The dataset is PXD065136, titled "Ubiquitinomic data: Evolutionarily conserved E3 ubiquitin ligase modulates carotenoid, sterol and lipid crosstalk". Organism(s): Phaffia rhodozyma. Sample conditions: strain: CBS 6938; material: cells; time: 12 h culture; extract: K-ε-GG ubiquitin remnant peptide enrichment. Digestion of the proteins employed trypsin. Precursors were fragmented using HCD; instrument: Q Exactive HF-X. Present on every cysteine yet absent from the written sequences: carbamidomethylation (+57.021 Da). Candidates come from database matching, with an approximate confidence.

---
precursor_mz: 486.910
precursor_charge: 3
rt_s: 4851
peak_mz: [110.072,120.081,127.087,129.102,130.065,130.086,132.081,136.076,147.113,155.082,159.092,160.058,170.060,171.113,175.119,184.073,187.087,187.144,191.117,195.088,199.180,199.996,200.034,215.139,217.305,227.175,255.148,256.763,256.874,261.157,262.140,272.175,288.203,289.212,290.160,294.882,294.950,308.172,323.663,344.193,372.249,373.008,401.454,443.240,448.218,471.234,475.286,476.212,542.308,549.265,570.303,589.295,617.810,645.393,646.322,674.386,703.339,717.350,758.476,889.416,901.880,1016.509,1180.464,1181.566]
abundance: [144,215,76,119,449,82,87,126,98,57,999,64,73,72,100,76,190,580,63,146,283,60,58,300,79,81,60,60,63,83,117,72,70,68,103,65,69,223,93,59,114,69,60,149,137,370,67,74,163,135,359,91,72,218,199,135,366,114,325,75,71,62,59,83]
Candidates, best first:
* HGLYVWGPTWDK 99%
Chemical formula: C71H95N17O17
Calculated monoisotopic mass: 1457.7092 Da
Bonds covered: 10 of 11
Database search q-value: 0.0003
Neutral mass: 1457.708 Da
Residues whose order the peaks leave open: H1-G2
Matched peaks: 147.113 y1; 262.140 y2; 448.218 y3; 549.265 y4; 646.322 y5; 323.663 y5^2; 703.339 y6; 889.416 y7; 195.088 b2; 308.172 b3; 471.234 b4; 570.303 b5; 129.102 y1-H2O; 130.086 y1-NH3; 290.160 b3-H2O; 443.240 a4; 542.308 a5; 110.072 Imm-H; 136.076 Imm-Y; 159.092 Imm-W